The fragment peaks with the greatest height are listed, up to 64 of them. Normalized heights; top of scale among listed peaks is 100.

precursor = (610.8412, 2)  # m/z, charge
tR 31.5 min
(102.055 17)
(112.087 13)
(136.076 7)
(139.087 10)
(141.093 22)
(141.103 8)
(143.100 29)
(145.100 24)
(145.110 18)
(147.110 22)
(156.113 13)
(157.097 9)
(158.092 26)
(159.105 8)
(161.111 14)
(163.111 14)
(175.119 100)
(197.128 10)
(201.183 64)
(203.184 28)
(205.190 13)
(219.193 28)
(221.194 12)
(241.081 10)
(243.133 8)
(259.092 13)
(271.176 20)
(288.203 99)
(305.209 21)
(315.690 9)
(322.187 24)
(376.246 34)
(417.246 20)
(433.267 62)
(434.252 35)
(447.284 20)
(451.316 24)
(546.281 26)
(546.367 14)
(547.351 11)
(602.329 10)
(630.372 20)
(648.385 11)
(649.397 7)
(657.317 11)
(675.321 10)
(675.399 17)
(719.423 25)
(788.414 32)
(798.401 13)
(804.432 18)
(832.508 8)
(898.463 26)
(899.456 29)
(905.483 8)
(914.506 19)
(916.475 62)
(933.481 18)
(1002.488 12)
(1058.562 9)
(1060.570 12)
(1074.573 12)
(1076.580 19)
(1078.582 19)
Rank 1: [+304.2054]-QLEEELR
P(correct): 0.98
Intensity explained: 37%
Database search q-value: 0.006
Measured neutral mass: 1219.668 Da
Matched peaks: E immonium = 102.055 | R-NH3 immonium = 112.087 | y1-NH3 = 158.092 | y1 = 175.119 | y2-NH3 = 271.176 | y2 = 288.203 | y3 = 417.246 | b1 = 433.267 | y4 = 546.281 | prec-NH3^2+ = 602.329 | y5-H2O = 657.317 | y5 = 675.321 | b3 = 675.399 | y6 = 788.414 | b4 = 804.432 | a5 = 905.483 | b5 = 933.481

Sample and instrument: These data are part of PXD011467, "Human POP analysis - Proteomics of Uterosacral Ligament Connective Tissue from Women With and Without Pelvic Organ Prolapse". Sample from Homo sapiens. Sample details: material: uterosacral ligament connective tissue. Protein digestion was performed with trypsin. Instrument = Q Exactive.